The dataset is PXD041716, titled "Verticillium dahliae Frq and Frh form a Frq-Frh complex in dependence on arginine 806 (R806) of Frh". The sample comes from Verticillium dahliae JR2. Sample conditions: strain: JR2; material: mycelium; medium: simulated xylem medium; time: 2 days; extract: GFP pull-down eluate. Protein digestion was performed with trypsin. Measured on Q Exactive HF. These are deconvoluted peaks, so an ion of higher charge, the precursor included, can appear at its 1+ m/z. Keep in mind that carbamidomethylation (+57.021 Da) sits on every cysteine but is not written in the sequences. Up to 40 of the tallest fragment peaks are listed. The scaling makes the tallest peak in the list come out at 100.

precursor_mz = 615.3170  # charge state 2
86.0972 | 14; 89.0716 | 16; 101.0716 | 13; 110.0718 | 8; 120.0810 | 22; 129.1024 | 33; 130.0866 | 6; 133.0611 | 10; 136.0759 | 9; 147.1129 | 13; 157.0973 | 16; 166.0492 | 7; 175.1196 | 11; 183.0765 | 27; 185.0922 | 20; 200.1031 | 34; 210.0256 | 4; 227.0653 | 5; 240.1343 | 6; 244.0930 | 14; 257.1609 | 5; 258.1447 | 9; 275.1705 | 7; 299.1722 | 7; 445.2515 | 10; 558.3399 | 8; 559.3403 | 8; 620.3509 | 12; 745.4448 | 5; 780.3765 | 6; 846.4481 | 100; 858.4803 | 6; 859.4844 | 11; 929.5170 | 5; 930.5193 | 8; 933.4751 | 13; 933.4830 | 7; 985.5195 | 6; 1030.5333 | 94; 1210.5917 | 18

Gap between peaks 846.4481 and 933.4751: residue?
Observed difference: 87.0270. Matching residue: serine (S). Residue mass: 87.0320.

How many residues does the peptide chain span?
11 residues long.

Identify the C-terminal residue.
It is arginine (R).

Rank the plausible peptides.
AQPSPEFQGLR (99%)

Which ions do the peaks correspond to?
  86.0972 imm(L/I)
  101.0716 imm(Q)
  120.0810 imm(F)
  157.0973 int PS-CO
  175.1196 y1
  183.0765 b2-NH3
  185.0922 int PS
  200.1031 b2
  299.1722 int QGL
  620.3509 y5
  846.4481 y7
  933.4751 y8
  1030.5333 y9